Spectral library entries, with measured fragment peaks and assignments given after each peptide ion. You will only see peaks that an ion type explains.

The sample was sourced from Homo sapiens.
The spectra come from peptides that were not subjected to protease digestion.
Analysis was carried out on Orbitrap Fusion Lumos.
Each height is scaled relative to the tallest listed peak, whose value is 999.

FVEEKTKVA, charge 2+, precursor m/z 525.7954
-----
1050.582[540] precursor
961.530[221] b8
943.521[43] b8-H2O
933.536[195] a8
903.516[308] y8
862.466[106] b7
804.445[870] y7
786.431[337] y7-H2O
734.371[53] b6
675.404[152] y6
657.393[25] y6-H2O
633.326[20] b5
546.359[104] y5
516.786[17] precursor-H2O++
505.227[17] b4
488.235[27] internal-EEKT
487.288[15] internal-EKTK
477.234[17] a4
457.312[23] internal-KTKV
418.265[48] y4
387.186[26] internal-EEK
376.187[46] b3
369.175[14] internal-EEK-H2O
317.216[31] y3
258.144[14] internal-EK
247.143[320] b2
240.134[16] internal-EK-H2O
230.149[48] internal-KT
229.118[38] internal-VE
219.149[999] a2
189.123[97] y2
120.081[446] imm(F)
-----
Assignment confidence: near certain, 99%

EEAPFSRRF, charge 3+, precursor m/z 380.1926
-----
1009.515[102] y8
991.509[146] y8-H2O
880.476[613] y7
809.439[999] y6
792.414[184] y6-NH3
712.390[223] y5
695.362[115] y5-NH3
565.320[85] y4
548.293[69] y4-NH3
241.081[61] b2-H2O
231.097[22] a2
120.081[21] imm(F)
-----
Assignment confidence: near certain, 99%

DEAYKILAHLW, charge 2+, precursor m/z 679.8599
-----
1358.707[999] precursor
1114.636[127] y9
1043.603[71] y8
1041.535[854] b9
1013.538[213] a9
904.477[264] b8
880.540[82] y7
833.439[54] b7
752.442[115] y6
720.355[63] b6
702.339[33] b6-H2O
639.360[42] y5
526.273[30] y4
479.176[31] b4
455.240[56] y3
322.186[23] internal-LAH
318.181[107] y2
316.113[148] b3
292.165[25] internal-YK
251.150[22] internal-HL
245.076[95] b2
217.082[45] a2
205.097[50] y1
159.091[40] imm(W)
136.076[91] imm(Y)
110.071[116] imm(H)
-----
Assignment confidence: near certain, 99%

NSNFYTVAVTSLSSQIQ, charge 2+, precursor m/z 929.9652
-----
1097.527[339] b10
996.478[503] b9
978.460[317] b9-H2O
897.412[509] b8
879.394[392] b8-H2O
863.445[724] y8
826.366[381] b7
808.357[618] b7-H2O
675.374[306] y6
562.281[371] y5
475.250[299] y4
463.193[910] b4
416.213[579] internal-LSSQ
388.219[301] y3
316.124[432] b3
303.129[389] internal-SSQ
260.159[942] y2
202.082[403] b2
147.076[999] y1
130.050[429] y1-NH3
-----
Assignment confidence: near certain, 99%